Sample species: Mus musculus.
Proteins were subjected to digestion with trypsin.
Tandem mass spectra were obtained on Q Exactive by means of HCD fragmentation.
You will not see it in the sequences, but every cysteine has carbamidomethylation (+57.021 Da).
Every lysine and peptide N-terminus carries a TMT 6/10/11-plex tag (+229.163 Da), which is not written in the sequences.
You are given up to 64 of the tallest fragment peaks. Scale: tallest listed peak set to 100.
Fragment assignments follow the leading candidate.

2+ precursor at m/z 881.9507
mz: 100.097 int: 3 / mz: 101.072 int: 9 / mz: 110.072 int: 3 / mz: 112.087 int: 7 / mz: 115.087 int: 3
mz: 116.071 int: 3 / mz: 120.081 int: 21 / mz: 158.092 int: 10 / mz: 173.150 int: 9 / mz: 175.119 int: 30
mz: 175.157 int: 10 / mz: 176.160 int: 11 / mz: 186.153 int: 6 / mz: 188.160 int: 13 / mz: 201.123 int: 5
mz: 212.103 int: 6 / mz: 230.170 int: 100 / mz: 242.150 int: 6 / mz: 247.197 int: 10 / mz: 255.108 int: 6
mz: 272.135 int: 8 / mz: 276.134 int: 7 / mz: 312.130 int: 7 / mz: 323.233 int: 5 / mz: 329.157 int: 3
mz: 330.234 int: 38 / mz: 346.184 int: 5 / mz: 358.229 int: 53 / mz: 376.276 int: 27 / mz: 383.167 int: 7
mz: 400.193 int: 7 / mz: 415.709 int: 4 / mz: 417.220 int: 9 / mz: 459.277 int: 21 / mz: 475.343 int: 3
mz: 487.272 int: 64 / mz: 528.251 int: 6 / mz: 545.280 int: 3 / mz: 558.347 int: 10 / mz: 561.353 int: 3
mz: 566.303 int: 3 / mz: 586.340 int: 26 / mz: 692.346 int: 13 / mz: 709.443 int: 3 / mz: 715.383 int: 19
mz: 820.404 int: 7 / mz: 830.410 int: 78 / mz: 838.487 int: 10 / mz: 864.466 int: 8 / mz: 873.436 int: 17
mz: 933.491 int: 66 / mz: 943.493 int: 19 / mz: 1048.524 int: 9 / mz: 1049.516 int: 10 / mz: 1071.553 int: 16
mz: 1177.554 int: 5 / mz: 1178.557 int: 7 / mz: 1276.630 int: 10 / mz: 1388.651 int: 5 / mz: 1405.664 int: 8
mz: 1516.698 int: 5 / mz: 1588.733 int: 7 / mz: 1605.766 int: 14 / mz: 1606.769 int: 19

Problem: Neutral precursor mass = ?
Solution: Multiplying (m/z − 1.00728) by 2 gives a neutral mass of 1761.887 Da.

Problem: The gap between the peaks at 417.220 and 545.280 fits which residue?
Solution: The step is 128.060; glutamine (Q) has residue mass 128.059 and matches it.

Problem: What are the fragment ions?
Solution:
y1 175.119
y3 346.184
y4 417.220
y5 545.280
y6 692.346
y7 820.404
y8 933.491
y9 1048.524
y10 1177.554
y11 1276.630
y12 1405.664
b1 358.229
b2 487.272
b3 586.340
b4 715.383
b5 830.410
b6 943.493
b7 1071.553
y1-NH3 158.092
y2-NH3 272.135
y3-NH3 329.157
y4-NH3 400.193
y5-NH3 528.251
y12-NH3 1388.651
a1 330.234
a2 459.277
a3 558.347
p-NH3(2+) 873.436
internal LQ 242.150
internal QF 276.134
imm. Q 101.072
imm. R-NH3 112.087
imm. F 120.081
intact tag 230.170
y10 M+1 1178.557

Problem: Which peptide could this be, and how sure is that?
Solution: QEVEDLQFQAGNR
ID confidence: very high, 99%
Other possibilities: none close

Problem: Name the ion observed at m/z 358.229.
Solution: The m/z 358.229 peak is b1, meaning the first residue (Q), charge 1+.

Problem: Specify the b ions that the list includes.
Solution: b1, b2, b3, b4, b5, b6 and b7.